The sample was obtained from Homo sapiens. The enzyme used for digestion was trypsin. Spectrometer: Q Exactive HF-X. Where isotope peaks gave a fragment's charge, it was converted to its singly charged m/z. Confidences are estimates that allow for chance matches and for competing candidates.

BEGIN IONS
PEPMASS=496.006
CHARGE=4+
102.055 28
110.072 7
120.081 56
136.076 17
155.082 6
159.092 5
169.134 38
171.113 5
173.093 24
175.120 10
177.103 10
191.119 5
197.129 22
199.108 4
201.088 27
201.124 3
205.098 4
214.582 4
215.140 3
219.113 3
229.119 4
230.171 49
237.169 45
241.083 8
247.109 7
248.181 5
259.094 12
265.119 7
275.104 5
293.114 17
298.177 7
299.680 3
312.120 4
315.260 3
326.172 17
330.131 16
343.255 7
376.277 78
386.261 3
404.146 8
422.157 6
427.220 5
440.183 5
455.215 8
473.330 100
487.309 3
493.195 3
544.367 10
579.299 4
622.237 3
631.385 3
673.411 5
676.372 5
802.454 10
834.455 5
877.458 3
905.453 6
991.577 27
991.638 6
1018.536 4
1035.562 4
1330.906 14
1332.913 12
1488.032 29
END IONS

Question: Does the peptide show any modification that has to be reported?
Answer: Yes. To be listed: a TMT 6/10/11-plex tag on K15.

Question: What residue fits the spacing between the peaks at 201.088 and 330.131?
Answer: The two peaks differ by 129.043; this matches glutamate (E), residue mass 129.043.

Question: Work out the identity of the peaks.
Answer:
y1 +K(tmt)	376.277
y2 +P	473.330
y2(2+)	237.169
y3 +A	544.367
y4 +E	673.411
y5 +E	802.454
b2 +AE	201.088
b3 +E	330.131
b4 +Y	493.195
b5 +E	622.237
b3-H2O	312.120
a2	173.093
int PV-CO	169.134
int TP-CO	171.113
int PV	197.129
int TP	199.108
int VE-CO	201.124
int LT	215.140
int VE	229.119
int EE-H2O	241.083
int EE	259.094
int EY-CO	265.119
int EY-H2O	275.104
int EY	293.114
int TPV	298.177
int PVE	326.172
int EEY-H2O	404.146
int EEY	422.157
int TPVE	427.220
int YEF	440.183
int PVEE	455.215
E immonium	102.055
F immonium	120.081
Y immonium	136.076
intact tag	230.171

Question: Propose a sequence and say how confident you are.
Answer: AEEYEFLTPVEEAPK(tmt)
Match confidence: high, 99%
Lower-ranked matches: nothing close

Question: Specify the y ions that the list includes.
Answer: y1, y2, y3, y4 and y5.

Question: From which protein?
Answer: Rho GDP-dissociation inhibitor 1 (ARHGDIA, P52565), residues 153 to 167.

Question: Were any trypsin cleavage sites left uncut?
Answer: Zero.

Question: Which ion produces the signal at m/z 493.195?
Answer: Assignment for m/z 493.195: b4, i.e. the first 4 residues (AEEY), charge 1+.